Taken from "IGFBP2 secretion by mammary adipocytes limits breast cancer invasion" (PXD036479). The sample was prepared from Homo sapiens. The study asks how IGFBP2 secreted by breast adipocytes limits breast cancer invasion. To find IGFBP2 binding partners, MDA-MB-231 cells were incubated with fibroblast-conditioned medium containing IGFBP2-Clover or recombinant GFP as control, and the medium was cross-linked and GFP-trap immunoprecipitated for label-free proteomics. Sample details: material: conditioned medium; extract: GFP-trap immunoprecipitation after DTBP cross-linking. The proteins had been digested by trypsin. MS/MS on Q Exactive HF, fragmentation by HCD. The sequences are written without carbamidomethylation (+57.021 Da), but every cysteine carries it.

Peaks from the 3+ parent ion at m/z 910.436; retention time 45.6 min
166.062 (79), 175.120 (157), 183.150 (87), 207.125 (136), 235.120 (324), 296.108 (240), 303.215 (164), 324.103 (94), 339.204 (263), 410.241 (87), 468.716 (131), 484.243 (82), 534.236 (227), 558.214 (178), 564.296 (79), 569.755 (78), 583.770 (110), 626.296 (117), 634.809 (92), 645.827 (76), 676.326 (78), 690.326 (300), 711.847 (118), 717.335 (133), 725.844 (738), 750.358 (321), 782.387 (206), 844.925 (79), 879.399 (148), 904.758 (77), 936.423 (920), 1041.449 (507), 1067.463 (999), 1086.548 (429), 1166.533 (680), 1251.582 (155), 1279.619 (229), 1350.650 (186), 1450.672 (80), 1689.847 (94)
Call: CYPHPGSELPLQALVMGEGTCEKR
How sure: firm
Other possibilities: none found
Calculated mass: 2728.2771 Da; Share of listed intensity explained: 92%; Bonds covered: 14 of 23; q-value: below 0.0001; Source protein: Insulin-like growth factor-binding protein 2 (IGFBP2, P18065); Species: Homo sapiens; Neutral mass: 2728.286 Da; Residues whose order the peaks leave open: C1-Y2, P3-H4, P5-L9, G19-E22
Matched peaks: 175.120: y1, 303.215: y2, 750.358: y6, 879.399: y7, 936.423: y8, 468.716: y8++, 1067.463: y9, 534.236: y9++, 1166.533: y10, 583.770: y10++, 1279.619: y11, 1350.650: y12, 844.925: y15++, 1086.548: y20++, 324.103: b2, 558.214: b4, 1041.449: b9, 569.755: b10++, 1251.582: b11, 626.296: b11++, 690.326: b12++, 1450.672: b13, 725.844: b13++, 782.387: b14++, 717.335: b13-NH3++, 296.108: a2, 904.758: precursor-NH3+++, 207.125: int(PH-CO), 235.120: int(PH), 339.204: int(PLQ), 410.241: int(PLQA), 484.243: int(PGSEL)